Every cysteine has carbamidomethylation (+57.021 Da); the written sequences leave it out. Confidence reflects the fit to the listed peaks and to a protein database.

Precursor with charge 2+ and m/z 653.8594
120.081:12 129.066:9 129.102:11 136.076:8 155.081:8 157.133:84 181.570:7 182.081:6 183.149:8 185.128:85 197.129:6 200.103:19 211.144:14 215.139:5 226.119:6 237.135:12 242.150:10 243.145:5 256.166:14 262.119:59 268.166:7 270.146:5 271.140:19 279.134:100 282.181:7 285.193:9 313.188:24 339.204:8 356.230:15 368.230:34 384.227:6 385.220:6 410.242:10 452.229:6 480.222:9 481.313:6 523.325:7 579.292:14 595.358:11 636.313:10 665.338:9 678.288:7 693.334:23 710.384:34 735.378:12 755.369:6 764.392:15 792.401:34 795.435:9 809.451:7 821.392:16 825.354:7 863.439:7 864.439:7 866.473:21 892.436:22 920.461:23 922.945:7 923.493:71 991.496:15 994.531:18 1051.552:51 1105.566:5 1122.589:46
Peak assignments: y3 +HVL 368.230, y4 +L 481.313, y5 +N 595.358, y6 +D 710.384, y7 +V 809.451, y8 +G 866.473, y9 +G 923.493, y10 +A 994.531, y11 +G 1051.552, y12 +A 1122.589, b2 +AL 185.128, b3 +A 256.166, b4 +G 313.188, b5 +A 384.227, y12-NH3 1105.566, a2 157.133, a4 285.193, a5 356.230, internal AG 129.066, internal AGA 200.103, internal HV 237.135, internal LAG 242.150, internal DNLH 480.222
Top hit: ALAGAGGVDNLHVL [0.99]
Mods: none
Formula: C57H95N17O18
Bonds covered: 10 of 13
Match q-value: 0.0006
Source protein: Gamma-adducin (ADD3, Q9UEY8)
Position in protein: 323-336
Protein's organism: Homo sapiens
Cleavage: one end was not made by the enzyme
Stretches of unproven order: A1-L2, H12-L14

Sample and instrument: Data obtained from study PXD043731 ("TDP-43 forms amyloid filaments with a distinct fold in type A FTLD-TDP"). Organism of origin: Homo sapiens. Protein cleavage by chymotrypsin. The mass spectrometer used was Orbitrap Eclipse, with HCD as the fragmentation method.